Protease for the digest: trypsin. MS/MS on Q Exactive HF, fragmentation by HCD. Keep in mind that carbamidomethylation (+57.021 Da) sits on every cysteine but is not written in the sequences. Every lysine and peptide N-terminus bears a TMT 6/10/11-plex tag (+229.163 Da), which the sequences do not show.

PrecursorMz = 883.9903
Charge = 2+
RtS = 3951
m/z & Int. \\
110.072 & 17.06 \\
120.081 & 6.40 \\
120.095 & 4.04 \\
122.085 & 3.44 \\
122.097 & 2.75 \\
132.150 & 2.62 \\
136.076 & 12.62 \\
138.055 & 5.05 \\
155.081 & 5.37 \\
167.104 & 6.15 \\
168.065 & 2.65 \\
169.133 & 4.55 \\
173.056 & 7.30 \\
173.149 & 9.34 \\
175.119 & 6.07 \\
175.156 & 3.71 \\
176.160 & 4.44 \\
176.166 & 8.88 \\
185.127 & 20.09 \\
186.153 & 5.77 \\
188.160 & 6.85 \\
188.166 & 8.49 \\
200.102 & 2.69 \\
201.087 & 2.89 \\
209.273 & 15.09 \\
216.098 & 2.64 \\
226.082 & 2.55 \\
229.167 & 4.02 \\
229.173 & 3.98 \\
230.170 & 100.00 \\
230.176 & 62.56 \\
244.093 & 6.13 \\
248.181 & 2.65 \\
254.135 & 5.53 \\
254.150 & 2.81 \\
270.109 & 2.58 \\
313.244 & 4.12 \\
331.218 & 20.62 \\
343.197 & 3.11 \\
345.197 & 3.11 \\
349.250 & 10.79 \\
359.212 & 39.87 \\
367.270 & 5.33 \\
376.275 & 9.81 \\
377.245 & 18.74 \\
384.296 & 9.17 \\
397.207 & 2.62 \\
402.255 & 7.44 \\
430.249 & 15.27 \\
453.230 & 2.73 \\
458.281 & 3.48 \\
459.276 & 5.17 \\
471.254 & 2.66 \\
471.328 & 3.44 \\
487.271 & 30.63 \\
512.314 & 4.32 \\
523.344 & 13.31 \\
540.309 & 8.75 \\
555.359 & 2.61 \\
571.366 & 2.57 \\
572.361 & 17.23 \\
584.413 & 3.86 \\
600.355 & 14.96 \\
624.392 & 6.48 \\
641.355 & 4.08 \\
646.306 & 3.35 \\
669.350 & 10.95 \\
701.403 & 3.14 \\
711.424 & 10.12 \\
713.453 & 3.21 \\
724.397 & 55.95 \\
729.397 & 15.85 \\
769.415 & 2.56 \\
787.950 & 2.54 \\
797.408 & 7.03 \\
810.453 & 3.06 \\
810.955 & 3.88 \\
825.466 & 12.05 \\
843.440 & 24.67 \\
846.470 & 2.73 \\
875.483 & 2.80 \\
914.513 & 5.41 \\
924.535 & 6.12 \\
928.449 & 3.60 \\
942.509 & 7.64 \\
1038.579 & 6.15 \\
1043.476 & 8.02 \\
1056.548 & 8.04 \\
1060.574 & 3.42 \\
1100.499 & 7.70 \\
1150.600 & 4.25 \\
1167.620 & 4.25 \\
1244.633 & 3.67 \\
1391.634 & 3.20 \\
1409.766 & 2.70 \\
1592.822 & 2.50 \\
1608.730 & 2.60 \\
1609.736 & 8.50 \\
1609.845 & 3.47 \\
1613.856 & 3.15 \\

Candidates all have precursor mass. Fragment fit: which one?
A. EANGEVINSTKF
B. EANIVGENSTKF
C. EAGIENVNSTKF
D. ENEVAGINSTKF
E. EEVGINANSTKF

Chosen: C (EAGIENVNSTKF).

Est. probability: 0.99
What each peak is: 120.081 [imm F], 230.170 [whole tag], 331.218 [a1], 359.212 [b1], 402.255 [a2], 430.249 [b2], 459.276 [a3], 487.271 [b3], 523.344 [y2], 572.361 [a4], 600.355 [b4], 624.392 [y3], 701.403 [a5], 711.424 [y4], 729.397 [b5], 825.466 [y5], 843.440 [b6], 875.483 [precursor-NH3++], 914.513 [a7], 924.535 [y6], 942.509 [b7], 1038.579 [y7], 1056.548 [b8], 1150.600 [y8-NH3], 1167.620 [y8], 1244.633 [b10]